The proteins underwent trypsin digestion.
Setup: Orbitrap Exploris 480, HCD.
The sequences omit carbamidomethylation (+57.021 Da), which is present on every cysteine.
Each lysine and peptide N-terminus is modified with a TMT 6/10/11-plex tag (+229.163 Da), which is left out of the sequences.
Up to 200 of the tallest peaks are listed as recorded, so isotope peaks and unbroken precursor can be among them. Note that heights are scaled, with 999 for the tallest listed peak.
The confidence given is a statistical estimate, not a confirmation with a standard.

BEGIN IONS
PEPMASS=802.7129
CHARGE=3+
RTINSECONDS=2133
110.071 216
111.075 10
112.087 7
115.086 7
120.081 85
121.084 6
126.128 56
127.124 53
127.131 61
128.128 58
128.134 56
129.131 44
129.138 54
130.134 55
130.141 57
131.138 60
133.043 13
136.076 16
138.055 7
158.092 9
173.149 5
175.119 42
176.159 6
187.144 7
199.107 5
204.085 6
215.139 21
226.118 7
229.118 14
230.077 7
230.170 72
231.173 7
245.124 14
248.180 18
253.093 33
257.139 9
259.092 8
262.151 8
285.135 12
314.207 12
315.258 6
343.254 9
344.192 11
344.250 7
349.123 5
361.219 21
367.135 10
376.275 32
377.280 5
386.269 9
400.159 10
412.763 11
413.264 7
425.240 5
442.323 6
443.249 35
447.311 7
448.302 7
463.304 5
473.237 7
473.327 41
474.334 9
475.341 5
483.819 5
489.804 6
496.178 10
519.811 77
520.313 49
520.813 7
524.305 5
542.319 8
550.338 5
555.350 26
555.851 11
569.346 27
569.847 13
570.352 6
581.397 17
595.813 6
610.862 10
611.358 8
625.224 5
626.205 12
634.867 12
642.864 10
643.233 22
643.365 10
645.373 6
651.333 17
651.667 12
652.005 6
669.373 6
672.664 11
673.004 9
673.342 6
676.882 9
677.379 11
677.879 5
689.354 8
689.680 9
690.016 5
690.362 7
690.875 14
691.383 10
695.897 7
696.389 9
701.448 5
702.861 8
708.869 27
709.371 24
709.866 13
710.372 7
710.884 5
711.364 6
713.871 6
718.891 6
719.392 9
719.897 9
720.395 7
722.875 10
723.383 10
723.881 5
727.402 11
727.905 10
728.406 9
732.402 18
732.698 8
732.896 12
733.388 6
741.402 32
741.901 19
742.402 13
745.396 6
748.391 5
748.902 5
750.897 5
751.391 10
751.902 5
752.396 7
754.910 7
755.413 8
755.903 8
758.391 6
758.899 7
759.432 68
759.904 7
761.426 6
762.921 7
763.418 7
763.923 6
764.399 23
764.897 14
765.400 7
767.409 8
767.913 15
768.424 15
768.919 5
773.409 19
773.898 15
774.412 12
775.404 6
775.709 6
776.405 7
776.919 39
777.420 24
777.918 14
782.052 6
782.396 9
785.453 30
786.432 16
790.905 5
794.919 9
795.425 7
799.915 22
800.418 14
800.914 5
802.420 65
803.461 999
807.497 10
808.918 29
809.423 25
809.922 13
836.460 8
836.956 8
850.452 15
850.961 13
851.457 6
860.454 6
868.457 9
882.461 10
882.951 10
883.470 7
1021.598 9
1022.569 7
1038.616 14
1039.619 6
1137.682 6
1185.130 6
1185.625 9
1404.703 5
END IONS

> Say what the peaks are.
110.071 immonium H, 111.075 immonium H isotope, 112.087 immonium R-NH3, 120.081 immonium F, 121.084 immonium F isotope, 126.128 tag reporter, 127.124 tag reporter, 127.131 tag reporter, 128.128 tag reporter, 128.134 tag reporter, 129.131 tag reporter, 129.138 tag reporter, 130.134 tag reporter, 130.141 tag reporter, 131.138 tag reporter, 133.043 immonium C(cam), 230.170 whole tag, 231.173 whole tag isotope, 259.092 y2-H2O, 315.258 a1, 343.254 b1, 367.135 HDN internal, 400.159 FHD internal, 412.763 b5++, 413.264 b5++ isotope, 442.323 b2, 496.178 HDNE internal, 519.811 b7++, 520.313 b7++ isotope, 520.813 b7++ 2nd isotope, 569.346 b8++, 569.847 b8++ isotope, 570.352 b8++ 2nd isotope, 581.397 b3-NH3, 625.224 y5-H2O, 626.205 y5-NH3, 642.864 b9++, 643.233 y5, 643.365 b9++ isotope, 713.871 b10-H2O++, 722.875 b10++, 723.383 b10++ isotope, 723.881 b10++ 2nd isotope, 764.399 b11-H2O++, 764.897 b11-H2O++ isotope, 765.400 b11-H2O++ 2nd isotope, 773.409 b11++, 799.915 b12-H2O++, 800.418 b12-H2O++ isotope, 800.914 b12-H2O++ 2nd isotope, 807.497 b5-NH3, 808.918 b12++, 809.423 b12++ isotope, 809.922 b12++ 2nd isotope, 882.461 b13++, 1021.598 b7-NH3, 1038.616 b7, 1039.619 b7 isotope, 1137.682 b8

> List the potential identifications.
LVRPEVDVM[+15.9949]CTAFHDNEE, probability 99%